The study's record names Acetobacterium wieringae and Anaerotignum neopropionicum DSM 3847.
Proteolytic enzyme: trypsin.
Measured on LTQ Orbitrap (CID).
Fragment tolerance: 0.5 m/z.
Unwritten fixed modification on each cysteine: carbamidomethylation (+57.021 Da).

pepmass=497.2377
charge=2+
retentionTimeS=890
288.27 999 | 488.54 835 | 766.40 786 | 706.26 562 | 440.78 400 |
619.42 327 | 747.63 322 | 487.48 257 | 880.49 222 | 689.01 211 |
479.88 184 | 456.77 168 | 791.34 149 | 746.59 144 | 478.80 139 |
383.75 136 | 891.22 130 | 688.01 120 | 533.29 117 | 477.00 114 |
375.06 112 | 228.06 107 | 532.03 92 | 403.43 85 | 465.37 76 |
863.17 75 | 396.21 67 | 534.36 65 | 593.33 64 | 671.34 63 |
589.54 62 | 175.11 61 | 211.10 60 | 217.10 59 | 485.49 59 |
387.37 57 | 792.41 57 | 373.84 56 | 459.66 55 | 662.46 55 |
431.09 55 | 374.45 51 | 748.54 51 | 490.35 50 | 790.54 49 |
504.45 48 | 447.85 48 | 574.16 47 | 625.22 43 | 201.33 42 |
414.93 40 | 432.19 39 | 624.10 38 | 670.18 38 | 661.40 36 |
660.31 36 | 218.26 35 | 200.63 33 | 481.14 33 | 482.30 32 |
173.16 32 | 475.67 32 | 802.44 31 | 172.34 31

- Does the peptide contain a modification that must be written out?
  Yes, it carries oxidation on M3.

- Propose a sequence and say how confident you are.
  INM[Oxidation]DTDLR, probability 99%

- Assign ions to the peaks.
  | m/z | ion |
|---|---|
| 175.11 | y1+ |
| 211.10 | b2-NH3+ |
| 228.06 | b2+ |
| 288.27 | y2+ |
| 375.06 | b3+ |
| 383.75 | y6++ |
| 403.43 | y3+ |
| 440.78 | y7++ |
| 488.54 | p-H2O++ |
| 490.35 | b4+ |
| 504.45 | y4+ |
| 619.42 | y5+ |
| 706.26 | b6+ |
| 766.40 | y6+ |
| 791.34 | a7+ |
| 802.44 | b7-NH3+ |
| 880.49 | y7+ |